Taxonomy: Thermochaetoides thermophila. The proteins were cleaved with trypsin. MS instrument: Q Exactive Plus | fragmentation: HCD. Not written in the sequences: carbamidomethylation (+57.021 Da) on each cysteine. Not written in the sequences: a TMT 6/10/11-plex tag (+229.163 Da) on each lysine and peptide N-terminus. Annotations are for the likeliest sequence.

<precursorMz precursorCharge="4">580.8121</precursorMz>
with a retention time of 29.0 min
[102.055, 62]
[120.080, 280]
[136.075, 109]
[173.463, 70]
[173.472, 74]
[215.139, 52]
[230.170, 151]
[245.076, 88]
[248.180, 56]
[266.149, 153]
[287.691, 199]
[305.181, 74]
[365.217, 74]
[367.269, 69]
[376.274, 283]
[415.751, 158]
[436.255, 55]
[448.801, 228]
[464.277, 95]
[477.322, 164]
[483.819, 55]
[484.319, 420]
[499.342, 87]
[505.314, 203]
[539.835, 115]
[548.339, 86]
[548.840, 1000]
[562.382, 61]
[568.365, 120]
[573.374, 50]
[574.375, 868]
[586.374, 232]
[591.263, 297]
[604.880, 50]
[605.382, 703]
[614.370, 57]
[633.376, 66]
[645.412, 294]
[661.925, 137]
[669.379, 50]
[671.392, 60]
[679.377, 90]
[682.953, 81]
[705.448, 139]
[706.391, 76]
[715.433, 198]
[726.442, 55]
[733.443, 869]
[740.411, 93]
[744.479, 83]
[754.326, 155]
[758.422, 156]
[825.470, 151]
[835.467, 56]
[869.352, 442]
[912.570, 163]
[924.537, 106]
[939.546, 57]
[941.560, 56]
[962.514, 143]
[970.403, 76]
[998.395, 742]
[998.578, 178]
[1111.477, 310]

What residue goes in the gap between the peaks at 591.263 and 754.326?
The match is tyrosine (Y): gap 163.063, residue mass 163.063.

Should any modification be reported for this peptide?
Nope.

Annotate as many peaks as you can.
102.055 → immonium E
136.075 → immonium Y
230.170 → intact tag
245.076 → internal-DE
367.269 → y2^2
376.274 → y1
448.801 → y3^2
484.319 → y4^2
539.835 → y5-H2O^2
548.840 → y5^2
591.263 → b3
605.382 → y6^2
661.925 → y7^2
726.442 → y8^2
754.326 → b4
869.352 → b5
970.403 → a6
998.395 → b6
1111.477 → b7

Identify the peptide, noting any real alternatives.
MDDYDELIEAYKK 0.99
Probably mixed in: GVLSFPPAVAPTK, charge 3, m/z 581.36; its peaks: y2 477.322, b3 499.342, y3 574.375, b4 586.374, y4 645.412, b5 733.443, y5 744.479, y7 912.570, b8 998.578